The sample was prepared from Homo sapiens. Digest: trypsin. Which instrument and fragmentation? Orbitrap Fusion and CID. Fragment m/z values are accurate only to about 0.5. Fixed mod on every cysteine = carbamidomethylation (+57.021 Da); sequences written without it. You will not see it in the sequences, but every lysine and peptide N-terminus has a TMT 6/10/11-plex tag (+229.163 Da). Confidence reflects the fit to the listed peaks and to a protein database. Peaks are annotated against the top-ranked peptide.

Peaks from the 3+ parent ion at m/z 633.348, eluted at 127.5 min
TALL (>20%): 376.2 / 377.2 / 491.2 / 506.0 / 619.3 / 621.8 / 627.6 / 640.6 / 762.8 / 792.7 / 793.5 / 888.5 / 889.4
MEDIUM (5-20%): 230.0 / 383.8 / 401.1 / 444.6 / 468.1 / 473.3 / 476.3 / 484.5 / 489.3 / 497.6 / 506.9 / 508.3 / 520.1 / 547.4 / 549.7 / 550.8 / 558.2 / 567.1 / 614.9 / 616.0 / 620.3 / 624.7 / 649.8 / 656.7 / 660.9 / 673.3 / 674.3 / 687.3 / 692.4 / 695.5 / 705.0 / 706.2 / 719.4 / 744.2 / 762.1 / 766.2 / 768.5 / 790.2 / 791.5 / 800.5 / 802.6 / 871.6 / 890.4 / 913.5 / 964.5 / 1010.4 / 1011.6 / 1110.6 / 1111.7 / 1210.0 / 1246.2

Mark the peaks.
ion	m/z
y1	376.2
y2	491.2
y3	619.3
y4²⁺	383.8
y5	913.5
y6	1010.4
y6²⁺	506.0
y7²⁺	549.7
b2	489.3
b4	673.3
b6²⁺	401.1
b7	888.5
b7²⁺	444.6
b12²⁺	762.1
prec-H2O³⁺	627.6

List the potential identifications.
CVLAAGSPFFQDK (secure)

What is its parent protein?
Zinc finger and BTB domain-containing protein 45 (ZBTB45, Q96K62), residues 49 to 61 (shared; other genes: 1).

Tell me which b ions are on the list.
b2, b4, b6, b7 and b12.

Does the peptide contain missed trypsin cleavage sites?
The peptide contains none.